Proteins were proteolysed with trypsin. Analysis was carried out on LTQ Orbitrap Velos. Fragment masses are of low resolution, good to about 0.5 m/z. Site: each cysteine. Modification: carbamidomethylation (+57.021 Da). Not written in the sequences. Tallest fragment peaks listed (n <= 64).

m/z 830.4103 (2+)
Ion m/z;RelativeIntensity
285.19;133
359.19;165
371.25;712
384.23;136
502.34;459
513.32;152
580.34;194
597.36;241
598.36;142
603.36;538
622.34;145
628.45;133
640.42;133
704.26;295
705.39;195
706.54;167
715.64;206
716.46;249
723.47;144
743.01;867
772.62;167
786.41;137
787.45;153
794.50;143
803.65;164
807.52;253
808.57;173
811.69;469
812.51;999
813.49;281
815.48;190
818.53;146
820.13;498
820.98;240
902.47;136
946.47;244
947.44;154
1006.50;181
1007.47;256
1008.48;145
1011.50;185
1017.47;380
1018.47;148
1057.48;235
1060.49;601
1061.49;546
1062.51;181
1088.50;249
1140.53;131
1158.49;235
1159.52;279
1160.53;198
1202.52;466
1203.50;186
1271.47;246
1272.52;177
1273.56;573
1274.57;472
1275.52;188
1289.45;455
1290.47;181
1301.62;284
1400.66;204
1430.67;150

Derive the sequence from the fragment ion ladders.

The precursor's neutral mass is 1658.806 Da, given m/z 830.4103 and charge 2+.

Start at 19.018 (water plus a proton) and follow the y series from the C-terminus:
y ion 371.25: +352.23 = a stretch of undetermined residues
y ion 502.34: +131.09 = M
y ion 603.36: +101.02 = T
y ion 716.46: +113.10 = L/I
y ion 787.45: +70.99 = A
y ion 902.47: +115.02 = D
y ion 1017.47: +115.00 = D
y ion 1088.50: +71.03 = A
y ion 1202.52: +114.02 = N
y ion 1301.62: +99.10 = V
y ion 1400.66: +99.04 = V
Taking the last y ion from MH+ leaves 259.15 = a gap consistent with C(+57.02) + V, or K/Q + M

b series | from N-terminus | start H+ (1.007):
b ion 359.19: +358.18 = a stretch of undetermined residues
b ion 1057.48: +698.29 = a stretch of undetermined residues
b ion 1158.49: +101.01 = T
b ion 1289.45: +130.96 = M
Last b -> MH+ - H2O (whole peptide): 352.35 = a stretch of undetermined residues

Together the steps give [259.15]VVNADDALTM[352.23], with each open stretch written as its mass. I and L are not distinguished.

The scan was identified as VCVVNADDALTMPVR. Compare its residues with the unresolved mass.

The gap of 259.15 is VC(cam), calculated 259.099.
The gap of 352.23 is PVR, calculated 352.222.
Whole peptide: calculated 1658.812 Da, measured 1658.806.

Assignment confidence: near certain, 99%
Annotated peaks:
371.25: y3 +PVR
502.34: y4 +M
603.36: y5 +T
716.46: y6 +L
787.45: y7 +A
902.47: y8 +D
1017.47: y9 +D
1088.50: y10 +A
1202.52: y11 +N
1301.62: y12 +V
1400.66: y13 +V
359.19: b3 +VCV
1057.48: b10
1158.49: b11 +T
1289.45: b12 +M
1140.53: b11-H2O
1271.47: b12-H2O
1018.47: y9 isotope
1203.50: y11 isotope
1290.47: b12 isotope